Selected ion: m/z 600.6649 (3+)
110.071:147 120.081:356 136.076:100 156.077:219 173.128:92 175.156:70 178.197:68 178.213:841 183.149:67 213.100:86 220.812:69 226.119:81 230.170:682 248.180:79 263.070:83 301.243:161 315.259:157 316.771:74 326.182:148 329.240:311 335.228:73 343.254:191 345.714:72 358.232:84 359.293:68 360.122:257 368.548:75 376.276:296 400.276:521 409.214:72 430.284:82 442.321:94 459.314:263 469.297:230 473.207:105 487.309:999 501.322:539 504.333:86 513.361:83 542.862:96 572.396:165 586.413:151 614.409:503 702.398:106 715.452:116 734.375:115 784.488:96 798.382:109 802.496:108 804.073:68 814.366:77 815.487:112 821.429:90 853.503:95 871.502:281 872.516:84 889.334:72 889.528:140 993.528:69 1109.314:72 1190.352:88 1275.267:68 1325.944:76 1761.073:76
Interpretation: [+229.1629]-LTGLTSSIPDM[+15.9949]ILGH (high)
Modified residues: a TMT 6/10/11-plex tag on the N-terminus and oxidation on M11; Formula: C76[13C]4H135N18[15N]O25S; Calculated mass: 1798.9702 Da; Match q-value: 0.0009; Termini: one end was not made by the enzyme; Order not fixed by the main ion series: T2-G3, P9-I12
Labelled peaks: 110.071 [immonium H] | 156.077 [y(1)] | 213.100 [y(2)] | 230.170 [tag ion] | 315.259 [a(1)] | 326.182 [y(3)] | 343.254 [b(1)] | 360.122 [internal PDM[+15.9949]] | 473.207 [internal IPDM[+15.9949]] | 501.322 [b(3)] | 586.413 [a(4)] | 614.409 [b(4)] | 715.452 [b(5)] | 784.488 [b(6)-H2O] | 798.382 [y(7)] | 802.496 [b(6)] | 871.502 [b(7)-H2O] | 889.528 [b(7)]

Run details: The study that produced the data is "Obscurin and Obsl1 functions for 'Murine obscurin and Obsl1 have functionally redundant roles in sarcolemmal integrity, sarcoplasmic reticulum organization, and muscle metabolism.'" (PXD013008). The sample was obtained from Mus musculus. The sample: run type: fraction series; material: soleus muscle. The protease used was trypsin. Instrument = LTQ Orbitrap Elite; fragmentation = HCD.